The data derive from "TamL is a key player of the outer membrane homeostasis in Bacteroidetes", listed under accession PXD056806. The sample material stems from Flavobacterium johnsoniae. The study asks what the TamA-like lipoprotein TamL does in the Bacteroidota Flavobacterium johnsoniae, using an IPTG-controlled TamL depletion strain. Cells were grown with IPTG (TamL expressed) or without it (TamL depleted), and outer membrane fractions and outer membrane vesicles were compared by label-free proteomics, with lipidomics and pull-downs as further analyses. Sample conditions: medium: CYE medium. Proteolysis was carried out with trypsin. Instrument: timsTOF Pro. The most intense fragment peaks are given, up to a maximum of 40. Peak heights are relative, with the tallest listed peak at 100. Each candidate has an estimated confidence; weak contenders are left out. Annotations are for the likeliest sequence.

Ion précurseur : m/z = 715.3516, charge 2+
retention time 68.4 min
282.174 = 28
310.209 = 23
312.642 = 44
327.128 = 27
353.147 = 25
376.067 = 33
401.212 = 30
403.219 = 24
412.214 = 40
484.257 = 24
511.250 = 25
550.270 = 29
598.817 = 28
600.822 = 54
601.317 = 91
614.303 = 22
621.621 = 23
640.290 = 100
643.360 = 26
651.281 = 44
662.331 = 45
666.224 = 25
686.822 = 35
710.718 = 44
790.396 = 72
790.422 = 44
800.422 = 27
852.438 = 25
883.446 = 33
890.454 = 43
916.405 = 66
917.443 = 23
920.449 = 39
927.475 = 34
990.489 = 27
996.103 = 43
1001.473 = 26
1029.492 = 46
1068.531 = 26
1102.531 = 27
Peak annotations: 401.212 y3, 790.396 y6, 990.489 y8, 600.822 y10++, 327.128 b4, 511.250 b6, 640.290 b7, 916.405 b9, 1029.492 b10
Sequence: DGGPIAEFEIPER
Conf.: almost certain
Also possible: nothing close
Elemental formula: C63H96N16O22 | Precursor error: +0.1 ppm | Intensity explained: 30% | Backbone bonds with an ion: 7 of 12 | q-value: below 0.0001 | Stretches of unproven order: D1-G3, F8-E9, P11-R13